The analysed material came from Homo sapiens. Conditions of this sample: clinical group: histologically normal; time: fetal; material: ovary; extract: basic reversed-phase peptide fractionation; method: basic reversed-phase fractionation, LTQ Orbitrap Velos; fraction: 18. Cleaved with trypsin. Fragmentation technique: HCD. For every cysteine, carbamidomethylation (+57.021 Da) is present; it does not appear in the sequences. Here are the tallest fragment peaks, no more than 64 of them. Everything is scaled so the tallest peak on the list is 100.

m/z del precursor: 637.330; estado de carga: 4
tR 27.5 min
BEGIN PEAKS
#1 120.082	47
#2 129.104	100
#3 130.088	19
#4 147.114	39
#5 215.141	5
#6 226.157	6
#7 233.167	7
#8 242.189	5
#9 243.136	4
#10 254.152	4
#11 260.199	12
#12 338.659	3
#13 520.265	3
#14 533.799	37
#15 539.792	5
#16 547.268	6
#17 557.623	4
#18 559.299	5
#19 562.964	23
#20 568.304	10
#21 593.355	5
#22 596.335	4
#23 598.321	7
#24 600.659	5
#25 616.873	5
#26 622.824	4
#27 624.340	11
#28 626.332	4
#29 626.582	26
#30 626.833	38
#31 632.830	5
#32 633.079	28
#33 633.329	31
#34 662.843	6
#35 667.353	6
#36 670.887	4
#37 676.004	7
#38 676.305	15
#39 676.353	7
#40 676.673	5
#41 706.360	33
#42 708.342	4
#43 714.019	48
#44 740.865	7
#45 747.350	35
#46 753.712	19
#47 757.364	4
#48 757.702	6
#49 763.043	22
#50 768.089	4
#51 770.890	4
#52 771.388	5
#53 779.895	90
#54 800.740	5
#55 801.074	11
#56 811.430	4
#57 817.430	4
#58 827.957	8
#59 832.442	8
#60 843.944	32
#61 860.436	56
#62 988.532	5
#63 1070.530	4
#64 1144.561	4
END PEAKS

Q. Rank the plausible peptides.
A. (carb)-AFREEAIKFSEEQRFNNFLK, probability 0.99

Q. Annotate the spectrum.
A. 120.082 immonium F; 129.104 y1-H2O; 130.088 y1-NH3; 147.114 y1; 242.189 y2-H2O; 260.199 y2; 338.659 b5 2+; 520.265 y12 3+; 533.799 y8 2+; 547.268 b4; 559.299 b9-H2O 2+; 562.964 y13 3+; 568.304 b9 2+; 598.321 y9 2+; 600.659 y14 3+; 624.340 y15 3+; 632.830 precursor-H2O 4+; 633.079 precursor-NH3 4+; 633.329 precursor-NH3 4+ isotope; 662.843 y10 2+; 667.353 y16 3+; 676.004 b16 3+; 676.305 b5; 706.360 y11 2+; 714.019 b17 3+; 740.865 b12 2+; 747.350 b6; 763.043 b18 3+; 770.890 y12-H2O 2+; 771.388 y12-NH3 2+; 779.895 y12 2+; 800.740 b19 3+; 801.074 b19 3+ isotope; 811.430 y19 3+; 832.442 a7; 843.944 y13 2+; 860.436 b7; 988.532 b8; 1070.530 b17 2+

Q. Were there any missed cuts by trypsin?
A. n = 3; after R3, K8 and R14.